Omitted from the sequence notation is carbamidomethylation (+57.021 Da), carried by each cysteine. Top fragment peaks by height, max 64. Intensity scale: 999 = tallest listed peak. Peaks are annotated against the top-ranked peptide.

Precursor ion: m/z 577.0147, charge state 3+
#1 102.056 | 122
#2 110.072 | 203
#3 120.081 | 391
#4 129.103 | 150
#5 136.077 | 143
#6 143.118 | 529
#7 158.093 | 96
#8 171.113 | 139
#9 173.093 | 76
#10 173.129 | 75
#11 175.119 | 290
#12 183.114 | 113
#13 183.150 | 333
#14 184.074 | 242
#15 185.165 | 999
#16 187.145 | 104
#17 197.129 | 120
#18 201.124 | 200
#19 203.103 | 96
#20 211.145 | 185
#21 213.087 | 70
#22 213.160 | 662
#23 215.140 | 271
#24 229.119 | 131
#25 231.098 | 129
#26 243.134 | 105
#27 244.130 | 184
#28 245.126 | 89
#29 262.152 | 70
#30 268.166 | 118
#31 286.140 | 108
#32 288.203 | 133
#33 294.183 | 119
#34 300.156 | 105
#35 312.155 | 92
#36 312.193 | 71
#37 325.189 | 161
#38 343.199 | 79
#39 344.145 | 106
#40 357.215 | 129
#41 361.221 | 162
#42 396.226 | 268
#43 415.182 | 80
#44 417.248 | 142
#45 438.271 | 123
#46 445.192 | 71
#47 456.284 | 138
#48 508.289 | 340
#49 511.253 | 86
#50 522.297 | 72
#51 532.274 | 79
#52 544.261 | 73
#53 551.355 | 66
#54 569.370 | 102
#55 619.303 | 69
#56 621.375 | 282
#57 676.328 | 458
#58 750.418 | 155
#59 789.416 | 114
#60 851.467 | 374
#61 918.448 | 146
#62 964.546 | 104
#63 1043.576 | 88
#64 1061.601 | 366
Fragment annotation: 175.119 = y1+; 262.152 = y2+; 361.221 = y3+; 508.289 = y4+; 621.375 = y5+; 750.418 = y6+; 851.467 = y7+; 964.546 = y8+; 1061.601 = y9+; 213.160 = b2+; 569.370 = b6+; 158.093 = y1-NH3+; 245.126 = y2-NH3+; 522.297 = y9-H2O++; 551.355 = b6-H2O+; 185.165 = a2+; 143.118 = int. AV-CO; 171.113 = int. AV; 173.093 = int. TA; 183.150 = int. PL-CO; 187.145 = int. LT-CO; 197.129 = int. VP; 203.103 = int. TE-CO; 211.145 = int. PL; 213.087 = int. TE-H2O; 215.140 = int. LT; 231.098 = int. TE; 243.134 = int. EL; 244.130 = int. TAA; 268.166 = int. AVP; 294.183 = int. PLT-H2O; 312.193 = int. PLT; 343.199 = int. TAAV; 357.215 = int. LTAA; 102.056 = Imm-E; 120.081 = Imm-F
Ranked matches:
  LVLTAAVPLTELFVSR, 99%
Calculated monoisotopic mass: 1728.0186 Da; Error: +2.1 ppm; Share of listed intensity explained: 66%; Bonds covered: 11 of 15; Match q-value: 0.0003; Organism: Neurospora crassa; Order not fixed by the main ion series: L1-V2, L3-A6

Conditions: Sample origin: Neurospora crassa. Experimental condition: strain: FGSC 2489; genotype: wild type; medium: Vogel's salts, pre-grown on 2% sucrose; treatment: cellobiose; dose: 0.5%; time: 2 minute. Digestion was done with trypsin. The spectra were recorded on Q Exactive.